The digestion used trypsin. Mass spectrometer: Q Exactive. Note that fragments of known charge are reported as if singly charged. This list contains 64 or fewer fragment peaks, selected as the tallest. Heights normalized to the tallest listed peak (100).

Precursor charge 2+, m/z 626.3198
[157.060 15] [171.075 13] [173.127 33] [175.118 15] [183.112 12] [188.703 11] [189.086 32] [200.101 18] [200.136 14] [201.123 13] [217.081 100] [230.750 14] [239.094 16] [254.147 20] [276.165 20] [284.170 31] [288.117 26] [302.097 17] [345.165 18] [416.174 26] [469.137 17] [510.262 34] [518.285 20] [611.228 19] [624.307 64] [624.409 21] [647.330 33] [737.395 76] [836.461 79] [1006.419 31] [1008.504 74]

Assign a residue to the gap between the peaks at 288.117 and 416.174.
The spacing of 128.057 matches glutamine (Q), whose residue mass is 128.059.

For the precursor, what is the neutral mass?
1250.625 Da, which is the difference m/z − 1.00728 multiplied by 2.

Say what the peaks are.
284.170 (y2); 510.262 (y4); 624.307 (y5); 737.395 (y6); 836.461 (y7); 518.285 (y9 2+); 217.081 (b2); 288.117 (b3); 416.174 (b4); 189.086 (a2); 200.101 (internal AQ)

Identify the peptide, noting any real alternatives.
SEAQVLNPEHK, 99%

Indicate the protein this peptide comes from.
Microtubule-associated tumor suppressor 1 (MTUS1, Q9ULD2), residues 360 to 370.

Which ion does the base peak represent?
m/z 217.081 is b2: the first 2 residues (SE), charge 1+.

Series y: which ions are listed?
y2, y4, y5, y6, y7 and y9.